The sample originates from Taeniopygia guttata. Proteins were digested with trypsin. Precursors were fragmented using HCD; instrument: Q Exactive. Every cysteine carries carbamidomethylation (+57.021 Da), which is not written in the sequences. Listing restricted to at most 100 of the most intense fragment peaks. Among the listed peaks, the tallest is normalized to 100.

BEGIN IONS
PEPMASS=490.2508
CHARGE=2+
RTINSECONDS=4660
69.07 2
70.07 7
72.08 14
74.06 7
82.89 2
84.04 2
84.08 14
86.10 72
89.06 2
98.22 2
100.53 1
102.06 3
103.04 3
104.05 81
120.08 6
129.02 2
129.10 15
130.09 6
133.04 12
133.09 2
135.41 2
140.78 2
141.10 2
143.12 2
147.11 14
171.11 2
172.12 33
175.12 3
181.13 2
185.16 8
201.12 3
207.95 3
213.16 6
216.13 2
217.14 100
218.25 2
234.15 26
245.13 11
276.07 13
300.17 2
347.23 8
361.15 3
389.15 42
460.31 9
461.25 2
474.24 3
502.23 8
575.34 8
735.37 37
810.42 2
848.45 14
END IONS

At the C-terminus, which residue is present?
K = lysine.

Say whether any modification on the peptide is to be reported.
No, nothing to report.

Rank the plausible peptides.
MLCDLISK, probability 99%

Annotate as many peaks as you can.
y1+ +K (147.11) | y2+ +S (234.15) | y3+ +I (347.23) | y4+ +L (460.31) | y5+ +D (575.34) | y6+ +C (735.37) | y7+ +L (848.45) | b2+ +ML (245.13) | y1-H2O+ (129.10) | y1-NH3+ (130.09) | y2-H2O+ (216.13) | a2+ (217.14) | IS internal (201.12) | CD internal (276.07) | LCD internal (389.15) | LCDL internal (502.23) | K-NH3 immonium (84.08) | L/I immonium (86.10) | M immonium (104.05) | C(cam) immonium (133.04)

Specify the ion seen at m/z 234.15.
At m/z 234.15: y2+, corresponding to the last 2 residues (SK), charge 1+.